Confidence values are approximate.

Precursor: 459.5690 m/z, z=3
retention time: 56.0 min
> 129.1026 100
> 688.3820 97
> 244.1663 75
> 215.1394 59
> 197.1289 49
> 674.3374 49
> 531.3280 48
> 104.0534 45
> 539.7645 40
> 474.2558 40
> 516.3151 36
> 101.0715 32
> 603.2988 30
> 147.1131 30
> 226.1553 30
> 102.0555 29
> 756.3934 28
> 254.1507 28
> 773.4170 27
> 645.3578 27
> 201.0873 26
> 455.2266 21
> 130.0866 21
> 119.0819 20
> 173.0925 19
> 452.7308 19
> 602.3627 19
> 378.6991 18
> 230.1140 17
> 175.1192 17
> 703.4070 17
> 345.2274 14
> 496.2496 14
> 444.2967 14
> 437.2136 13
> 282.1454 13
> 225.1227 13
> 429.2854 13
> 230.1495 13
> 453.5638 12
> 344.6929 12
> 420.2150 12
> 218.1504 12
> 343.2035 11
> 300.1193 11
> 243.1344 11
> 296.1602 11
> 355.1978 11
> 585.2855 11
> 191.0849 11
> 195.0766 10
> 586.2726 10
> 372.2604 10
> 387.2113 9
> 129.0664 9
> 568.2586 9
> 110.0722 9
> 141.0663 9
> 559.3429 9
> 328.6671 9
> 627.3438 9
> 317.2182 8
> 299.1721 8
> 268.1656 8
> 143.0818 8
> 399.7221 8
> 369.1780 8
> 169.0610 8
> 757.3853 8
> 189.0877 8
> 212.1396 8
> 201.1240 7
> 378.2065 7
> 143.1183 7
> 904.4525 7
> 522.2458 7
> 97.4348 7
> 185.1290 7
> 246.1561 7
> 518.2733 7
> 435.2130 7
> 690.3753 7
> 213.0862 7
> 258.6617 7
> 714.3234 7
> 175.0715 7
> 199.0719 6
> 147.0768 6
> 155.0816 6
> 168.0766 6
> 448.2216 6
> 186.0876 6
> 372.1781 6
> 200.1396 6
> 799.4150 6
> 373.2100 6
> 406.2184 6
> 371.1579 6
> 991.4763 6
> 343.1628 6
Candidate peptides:
1. QGISSMQESGPKK (0.95)
2. QGISSMQESGKPK (0.05)
The peaks leave doubt about the order of one residue pair.
Precursor mass error: +6.2 ppm
Intensity explained: 37%
Cleavages seen: 10 of 12
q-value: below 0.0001
Protein match: General transcription factor IIE subunit 2 (Gtf2e2, Q9D902)
Protein's organism: Mus musculus
Measured neutral mass: 1375.685 Da
Residues the ladder does not order: Q1-G2, P11-K12
Fragment assignments for the leading candidate: 101.0715 (a1), 102.0555 (Imm-E), 104.0534 (Imm-M), 129.1026 (y1-H2O), 130.0866 (y1-NH3), 147.1131 (y1), 168.0766 (b2-H2O), 169.0610 (b2-NH3), 186.0876 (b2), 258.6617 (y5++), 282.1454 (b3-NH3), 299.1721 (b3), 369.1780 (b4-NH3), 371.1579 (internal-ESGP), 372.2604 (y3), 378.2065 (y7-H2O++), 378.6991 (y7-NH3++), 387.2113 (y7++), 429.2854 (y4), 452.7308 (y8++), 453.5638 (precursor-H2O+++), 455.2266 (b5-H2O), 496.2496 (y9++), 516.3151 (y5), 539.7645 (y10++), 586.2726 (b6-H2O), 627.3438 (y6-H2O), 645.3578 (y6), 714.3234 (b7-H2O), 756.3934 (y7-NH3), 773.4170 (y7), 904.4525 (y8)

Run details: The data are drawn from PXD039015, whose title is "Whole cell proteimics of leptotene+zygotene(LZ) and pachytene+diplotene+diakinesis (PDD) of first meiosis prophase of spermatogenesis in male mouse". Material from Mus musculus was analysed. The study asks how L-2-hydroxyglutarate made by the testis-specific lactate dehydrogenase C affects centromeres and heterochromatin during male meiosis. This dataset compares whole-cell proteomes of FACS-sorted leptotene/zygotene cells with pachytene/diplotene/diakinesis germ cells from reporter mouse testes, with five to six replicates per stage. Enzyme used for proteolysis: trypsin. Tandem mass spectra were obtained on Q Exactive Plus by means of HCD fragmentation.